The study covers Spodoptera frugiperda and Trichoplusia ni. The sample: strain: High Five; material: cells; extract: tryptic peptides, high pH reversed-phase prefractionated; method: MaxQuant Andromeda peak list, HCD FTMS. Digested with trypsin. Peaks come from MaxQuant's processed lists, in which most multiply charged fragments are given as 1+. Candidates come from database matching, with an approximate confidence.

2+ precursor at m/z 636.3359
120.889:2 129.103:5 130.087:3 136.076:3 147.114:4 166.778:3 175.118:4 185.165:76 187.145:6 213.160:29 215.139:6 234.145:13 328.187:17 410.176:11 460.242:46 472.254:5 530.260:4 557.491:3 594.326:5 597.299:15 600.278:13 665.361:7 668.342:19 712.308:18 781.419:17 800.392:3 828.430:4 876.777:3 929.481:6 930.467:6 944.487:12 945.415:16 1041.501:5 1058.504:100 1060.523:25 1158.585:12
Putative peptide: LVDYLAHPESK (firm)
Modifications: none
Calculated mass: 1270.6558 Da
Precursor error: +1.2 ppm
Matched intensity: 53%
Backbone bonds with an ion: 9 of 10
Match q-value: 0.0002
Observed mass: 1270.657 Da
Matched peaks: 147.11 y1; 234.15 y2; 460.24 y4; 597.30 y5; 668.34 y6; 781.42 y7; 944.49 y8; 530.26 y9^2; 1158.59 y10; 213.16 b2; 328.19 b3; 129.10 y1-H2O; 130.09 y1-NH3; 1041.50 y9-H2O; 185.17 a2; 136.08 Imm-Y